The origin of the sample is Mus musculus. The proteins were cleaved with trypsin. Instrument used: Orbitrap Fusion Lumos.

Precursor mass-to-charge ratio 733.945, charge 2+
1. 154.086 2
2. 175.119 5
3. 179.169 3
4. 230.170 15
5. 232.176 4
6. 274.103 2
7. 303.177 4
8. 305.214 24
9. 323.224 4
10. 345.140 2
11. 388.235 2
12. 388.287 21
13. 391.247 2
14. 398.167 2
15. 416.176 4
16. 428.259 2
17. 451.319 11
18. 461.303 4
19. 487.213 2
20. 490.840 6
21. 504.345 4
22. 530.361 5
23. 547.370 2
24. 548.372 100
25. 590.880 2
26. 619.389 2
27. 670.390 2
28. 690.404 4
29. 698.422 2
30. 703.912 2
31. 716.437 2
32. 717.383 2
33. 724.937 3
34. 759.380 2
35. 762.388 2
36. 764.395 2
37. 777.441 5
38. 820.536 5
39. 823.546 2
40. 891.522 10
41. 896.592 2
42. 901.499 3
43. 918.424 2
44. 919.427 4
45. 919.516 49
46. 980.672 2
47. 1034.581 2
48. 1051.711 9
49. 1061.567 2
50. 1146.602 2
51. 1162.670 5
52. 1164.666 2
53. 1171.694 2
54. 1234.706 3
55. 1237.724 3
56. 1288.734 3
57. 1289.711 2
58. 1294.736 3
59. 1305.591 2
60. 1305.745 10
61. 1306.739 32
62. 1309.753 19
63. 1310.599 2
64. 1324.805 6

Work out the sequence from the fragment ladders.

For precursor m/z 733.945 and charge 2+: neutral mass 1465.875 Da.

The y-ion series, read from the C-terminus, with a start of 19.018 (water plus a proton):
y1 451.319: +432.301 = K(+304.21)
y2 548.372: +97.053 = P
y3 980.672: +432.300 = K(+304.21)
y4 1051.711: +71.039 = A
y ion 1324.805: +273.094 = a gap that could be S + W
Going from the last y ion to the whole peptide (MH+): 142.08 = tentatively A + A

Reading the b ions from the N-terminus, with a proton (1.007) as the start:
b ion 416.176: +415.169 = an unresolved gap
b ion 487.213: +71.037 = A
b ion 919.516: +432.303 = K(+304.21)
From the last b ion to the whole peptide (MH+, less water): 529.36 = a gap that could be K(+304.21) + P

Reading, N- to C-terminus: (142.08 Da)(273.094 Da)AK(tmtpro)PK(tmtpro) (unresolved stretches are given as masses).

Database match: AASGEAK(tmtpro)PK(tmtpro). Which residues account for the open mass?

142.08: AA, 142.074 by calculation
273.094: SGE, 273.096 by calculation
Its calculated mass is 1465.875 Da, and the precursor gives 1465.875.

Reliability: confident, 99%
What each peak is: y2 548.372 | b7 919.516 | intact tag 305.214 | y1 451.319 | a7 891.522 | y4 1051.711 | y7 1324.805 | y2-H2O 530.361 | int(AK(tmtpro)) 504.345 | b5 416.176 | int(GEAK(tmtpro)) 690.404 | b7-H2O 901.499 | precursor-H2O++ 724.937 | int(ASGE) 345.140 | y8++ 698.422 | b5-H2O 398.167 | y3 980.672 | y5++ 590.880 | int(SGE) 274.103 | b6 487.213 | y6++ 619.389